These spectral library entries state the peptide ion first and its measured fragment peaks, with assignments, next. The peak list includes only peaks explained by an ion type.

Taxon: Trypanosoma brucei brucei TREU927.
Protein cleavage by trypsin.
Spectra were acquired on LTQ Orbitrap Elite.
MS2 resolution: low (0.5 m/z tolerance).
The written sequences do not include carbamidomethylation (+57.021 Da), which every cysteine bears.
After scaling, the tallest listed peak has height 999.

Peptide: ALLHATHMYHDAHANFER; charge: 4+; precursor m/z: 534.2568
373.00 68 b7^2
387.38 144 y6^2
422.85 586 y7^2
438.52 76 b8^2
464.21 134 y11^3
488.43 449 b5-H2O
500.50 91 b13^3
548.97 121 y9^2
565.42 64 y4
567.52 200 y14^3
613.20 788 y15^3
630.56 127 y10^2
636.47 165 y5
646.11 598 b11^2
650.94 999 y16^3
681.75 90 b12^2
696.11 118 y11^2
850.74 107 y14^2
Match probability: 0.99

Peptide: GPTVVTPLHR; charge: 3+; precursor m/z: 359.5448
155.08 75 b2
175.10 187 y1
302.25 999 y8-H2O^3
411.35 169 y7^2
454.33 24 b5
461.88 166 y8^2
Match probability: 0.99